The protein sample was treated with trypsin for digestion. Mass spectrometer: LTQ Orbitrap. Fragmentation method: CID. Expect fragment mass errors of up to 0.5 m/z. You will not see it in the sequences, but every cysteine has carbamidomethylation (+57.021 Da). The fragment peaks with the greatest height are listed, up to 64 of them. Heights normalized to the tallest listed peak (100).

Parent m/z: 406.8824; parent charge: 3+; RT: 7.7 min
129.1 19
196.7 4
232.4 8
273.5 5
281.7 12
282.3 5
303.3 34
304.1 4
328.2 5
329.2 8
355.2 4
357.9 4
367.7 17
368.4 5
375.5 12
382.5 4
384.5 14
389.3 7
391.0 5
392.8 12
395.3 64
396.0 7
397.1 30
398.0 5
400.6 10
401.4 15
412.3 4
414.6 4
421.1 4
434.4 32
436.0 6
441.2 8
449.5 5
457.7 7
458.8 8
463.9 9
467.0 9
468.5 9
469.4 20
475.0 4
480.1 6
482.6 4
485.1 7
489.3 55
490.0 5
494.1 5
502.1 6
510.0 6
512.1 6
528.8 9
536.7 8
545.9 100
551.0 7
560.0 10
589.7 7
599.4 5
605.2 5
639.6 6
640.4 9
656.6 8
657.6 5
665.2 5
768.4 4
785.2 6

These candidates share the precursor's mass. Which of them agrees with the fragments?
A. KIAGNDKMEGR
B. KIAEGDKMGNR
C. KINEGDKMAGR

Choice C (KINEGDKMAGR). Count of matched b and y ions: 6 for A, 5 for B and 14 for C.

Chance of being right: 99%
Explained peaks:
- 232.4: y2
- 281.7: y5²⁺
- 303.3: y3
- 329.2: b6²⁺
- 367.7: y7²⁺
- 384.5: b7-H2O²⁺
- 434.4: y4
- 458.8: b8²⁺
- 468.5: b4-NH3
- 489.3: y9²⁺
- 545.9: y10²⁺